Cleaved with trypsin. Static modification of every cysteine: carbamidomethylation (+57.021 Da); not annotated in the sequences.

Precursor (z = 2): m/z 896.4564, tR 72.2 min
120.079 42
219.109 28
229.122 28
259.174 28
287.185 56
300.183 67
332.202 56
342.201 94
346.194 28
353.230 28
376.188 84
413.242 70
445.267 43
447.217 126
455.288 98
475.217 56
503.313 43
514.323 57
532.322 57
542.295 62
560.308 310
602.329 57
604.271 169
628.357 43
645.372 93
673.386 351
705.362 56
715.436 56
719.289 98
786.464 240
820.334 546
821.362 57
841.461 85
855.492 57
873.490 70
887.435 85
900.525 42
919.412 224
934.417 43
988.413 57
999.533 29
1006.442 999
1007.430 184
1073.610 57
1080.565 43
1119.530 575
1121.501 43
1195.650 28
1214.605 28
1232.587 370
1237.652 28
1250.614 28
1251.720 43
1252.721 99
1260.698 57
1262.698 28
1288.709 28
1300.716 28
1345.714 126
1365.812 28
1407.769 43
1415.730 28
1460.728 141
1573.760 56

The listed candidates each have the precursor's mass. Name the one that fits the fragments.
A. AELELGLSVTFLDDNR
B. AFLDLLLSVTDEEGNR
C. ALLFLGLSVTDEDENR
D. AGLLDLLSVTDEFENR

AFLDLLLSVTDEEGNR, option B.

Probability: 99%
Explained peaks: imm(F) (120.079), b2+ (219.109), b3+ (332.202), int(LDL) (342.201), y3+ (346.194), int(FLD) (376.188), b4+ (447.217), int(LDLL) (455.288), y4+ (475.217), b5-H2O+ (542.295), b5+ (560.308), y5+ (604.271), b6+ (673.386), y6+ (719.289), b7+ (786.464), y7+ (820.334), b8-H2O+ (855.492), b8+ (873.490), prec-H2O++ (887.435), y8+ (919.412), y9-H2O+ (988.413), y9+ (1006.442), y9+ iso1 (1007.430), b10+ (1073.610), y10+ (1119.530), y11-H2O+ (1214.605), y11+ (1232.587), y12+ (1345.714), y13+ (1460.728), y14+ (1573.760)